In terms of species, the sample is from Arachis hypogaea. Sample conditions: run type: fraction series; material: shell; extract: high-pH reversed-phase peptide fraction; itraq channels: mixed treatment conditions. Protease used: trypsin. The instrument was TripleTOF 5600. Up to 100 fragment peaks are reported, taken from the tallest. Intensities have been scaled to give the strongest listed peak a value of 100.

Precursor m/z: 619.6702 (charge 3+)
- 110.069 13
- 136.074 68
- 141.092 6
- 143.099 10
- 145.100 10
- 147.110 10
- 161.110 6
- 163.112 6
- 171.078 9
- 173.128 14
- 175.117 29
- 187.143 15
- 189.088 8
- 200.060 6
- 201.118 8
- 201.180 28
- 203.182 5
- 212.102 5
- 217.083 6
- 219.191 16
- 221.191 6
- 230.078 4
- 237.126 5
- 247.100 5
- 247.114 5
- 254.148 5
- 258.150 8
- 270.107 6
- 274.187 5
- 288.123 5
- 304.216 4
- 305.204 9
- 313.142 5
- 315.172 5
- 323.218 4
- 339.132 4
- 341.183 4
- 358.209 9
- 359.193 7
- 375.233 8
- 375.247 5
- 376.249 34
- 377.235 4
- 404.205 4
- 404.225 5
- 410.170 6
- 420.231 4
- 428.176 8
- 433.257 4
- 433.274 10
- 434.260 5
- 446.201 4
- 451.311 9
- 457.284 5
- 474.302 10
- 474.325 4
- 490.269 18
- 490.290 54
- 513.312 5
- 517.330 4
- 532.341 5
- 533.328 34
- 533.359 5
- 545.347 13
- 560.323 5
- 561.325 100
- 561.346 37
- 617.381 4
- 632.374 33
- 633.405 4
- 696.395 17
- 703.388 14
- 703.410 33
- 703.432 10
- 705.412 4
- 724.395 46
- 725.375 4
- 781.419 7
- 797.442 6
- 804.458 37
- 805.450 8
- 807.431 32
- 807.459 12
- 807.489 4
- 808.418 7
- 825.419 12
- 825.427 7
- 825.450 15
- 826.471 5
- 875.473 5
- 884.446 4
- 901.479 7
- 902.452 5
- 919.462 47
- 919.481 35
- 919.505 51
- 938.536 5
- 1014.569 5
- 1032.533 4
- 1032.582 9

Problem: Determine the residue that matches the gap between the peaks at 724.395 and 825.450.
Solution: Taking the difference yields 101.055, in agreement with threonine (T), residue mass 101.048.

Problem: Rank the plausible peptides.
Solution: [iTRAQ8plex]-AGGAYTLN[Deamidated]TASAVTVR (99%)

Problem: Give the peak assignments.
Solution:
175.117 → y1
274.187 → y2
375.233 → y3
474.302 → y4
545.347 → y5
632.374 → y6
703.410 → y7
804.458 → y8
919.481 → y9
1032.582 → y10
376.249 → b1
433.274 → b2
490.290 → b3
561.325 → b4
724.395 → b5
825.450 → b6
938.536 → b7
358.209 → y3-NH3
457.284 → y4-NH3
901.479 → y9-H2O
902.452 → y9-NH3
1014.569 → y10-H2O
807.431 → b6-H2O
696.395 → a5
797.442 → a6
189.088 → int(N[Deamidated]T-CO)
217.083 → int(N[Deamidated]T)
359.193 → int(SAVT)
136.074 → immonium Y